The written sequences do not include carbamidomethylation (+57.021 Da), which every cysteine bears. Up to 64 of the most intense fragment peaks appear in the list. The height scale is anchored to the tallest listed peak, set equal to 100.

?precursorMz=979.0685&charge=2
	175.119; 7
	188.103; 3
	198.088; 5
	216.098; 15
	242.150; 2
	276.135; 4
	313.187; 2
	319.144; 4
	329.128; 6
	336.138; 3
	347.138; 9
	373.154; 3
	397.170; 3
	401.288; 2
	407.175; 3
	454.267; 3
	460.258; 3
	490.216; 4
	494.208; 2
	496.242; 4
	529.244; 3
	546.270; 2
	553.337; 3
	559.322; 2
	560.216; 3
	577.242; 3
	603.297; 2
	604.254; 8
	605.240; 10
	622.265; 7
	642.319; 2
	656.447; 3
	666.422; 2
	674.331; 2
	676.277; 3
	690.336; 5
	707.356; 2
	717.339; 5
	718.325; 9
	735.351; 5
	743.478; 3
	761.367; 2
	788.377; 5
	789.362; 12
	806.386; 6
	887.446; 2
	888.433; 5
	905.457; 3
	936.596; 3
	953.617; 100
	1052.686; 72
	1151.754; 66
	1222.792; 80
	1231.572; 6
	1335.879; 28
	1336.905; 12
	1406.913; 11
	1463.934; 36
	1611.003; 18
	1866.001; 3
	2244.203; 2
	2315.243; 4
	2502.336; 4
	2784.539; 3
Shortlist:
* NTMFGALAVVPLSGVVLLR: near certain
PTMs: none | Chemical formula: C90H153N23O23S | Monoisotopic mass: 1956.1230 Da | Precursor mass error: -0.3 ppm | Share of listed intensity explained: 87% | Bond coverage: 13 of 18 | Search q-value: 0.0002
Peak annotations:
y1 175.119
y3 401.288
y6 656.447
y7 743.478
y9 953.617
y10 1052.686
y11 1151.754
y12 1222.792
y13 1335.879
y14 1406.913
y15 1463.934
y16 1611.003
b2 216.098
b3 347.138
b4 494.208
b6 622.265
b7 735.351
b8 806.386
b9 905.457
y9-NH3 936.596
b2-H2O 198.088
b3-H2O 329.128
b6-H2O 604.254
b6-NH3 605.240
b7-H2O 717.339
b7-NH3 718.325
b8-H2O 788.377
b8-NH3 789.362
b9-H2O 887.446
b9-NH3 888.433
a2 188.103
a3 319.144
a7 707.356
int GAL 242.150
int FGA 276.135
int GALA 313.187
int MFG 336.138
int MFGA 407.175
int PLSGV 454.267
int PLSGVV 553.337

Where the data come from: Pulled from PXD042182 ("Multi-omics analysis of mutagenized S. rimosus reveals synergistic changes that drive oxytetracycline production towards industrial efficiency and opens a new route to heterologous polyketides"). The sample derives from Streptomyces rimosus subsp. rimosus. Sample details: material: cells. Cleavage enzyme: trypsin. The peptides were measured on Q Exactive HF. The software merged each recognised isotope cluster into one peak at charge 1.